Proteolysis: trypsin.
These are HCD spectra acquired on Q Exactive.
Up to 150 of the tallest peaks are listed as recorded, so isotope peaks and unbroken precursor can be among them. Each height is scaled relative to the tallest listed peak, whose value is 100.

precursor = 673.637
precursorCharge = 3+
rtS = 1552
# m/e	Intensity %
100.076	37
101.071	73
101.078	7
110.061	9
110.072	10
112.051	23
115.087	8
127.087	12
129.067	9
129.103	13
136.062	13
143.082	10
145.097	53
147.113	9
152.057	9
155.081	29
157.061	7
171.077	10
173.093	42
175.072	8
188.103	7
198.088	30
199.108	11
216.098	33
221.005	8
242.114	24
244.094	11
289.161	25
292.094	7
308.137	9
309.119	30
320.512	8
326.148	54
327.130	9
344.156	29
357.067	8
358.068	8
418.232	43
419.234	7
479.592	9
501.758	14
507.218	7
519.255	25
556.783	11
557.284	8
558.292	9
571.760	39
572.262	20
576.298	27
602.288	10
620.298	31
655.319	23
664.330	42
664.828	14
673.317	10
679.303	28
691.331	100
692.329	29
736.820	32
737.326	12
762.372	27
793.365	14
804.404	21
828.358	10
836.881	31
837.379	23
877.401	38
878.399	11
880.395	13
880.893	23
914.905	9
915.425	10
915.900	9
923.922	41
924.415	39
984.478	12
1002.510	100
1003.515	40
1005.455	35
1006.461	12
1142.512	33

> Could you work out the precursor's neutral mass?
Neutral mass = 3 × (m/z − 1.00728) = 2017.889 Da.

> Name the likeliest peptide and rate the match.
ATSSSLDSQHQDAATTEGGR - 0.99

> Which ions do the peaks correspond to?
[(101.071, "immonium Q"), (110.072, "immonium H"), (115.087, "AA-CO internal"), (143.082, "AA internal"), (145.097, "a2"), (155.081, "b2-H2O"), (157.061, "SS-H2O internal"), (173.093, "b2"), (175.072, "SS internal"), (188.103, "SQ-CO internal"), (198.088, "SQ-H2O internal"), (216.098, "SQ internal"), (242.114, "b3-H2O"), (244.094, "QD internal"), (289.161, "y3"), (519.255, "y5"), (571.760, "b11^2"), (572.262, "b11^2 isotope"), (602.288, "y6-H2O"), (620.298, "y6"), (679.303, "y13^2"), (691.331, "y7"), (692.329, "y7 isotope"), (736.820, "y14^2"), (737.326, "y14^2 isotope"), (762.372, "y8"), (793.365, "y15^2"), (828.358, "y16-NH3^2"), (836.881, "y16^2"), (837.379, "y16^2 isotope"), (877.401, "b9"), (878.399, "b9 isotope"), (880.395, "y17^2"), (880.893, "y17^2 isotope"), (914.905, "y18-H2O^2"), (923.922, "y18^2"), (1005.455, "y10"), (1006.461, "y10 isotope"), (1142.512, "b11")]

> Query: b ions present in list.
b2, b9 and b11.

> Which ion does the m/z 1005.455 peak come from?
It is y10 at m/z 1005.455: the last 10 residues (QDAATTEGGR), charge 1+.

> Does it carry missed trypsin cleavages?
No missed sites.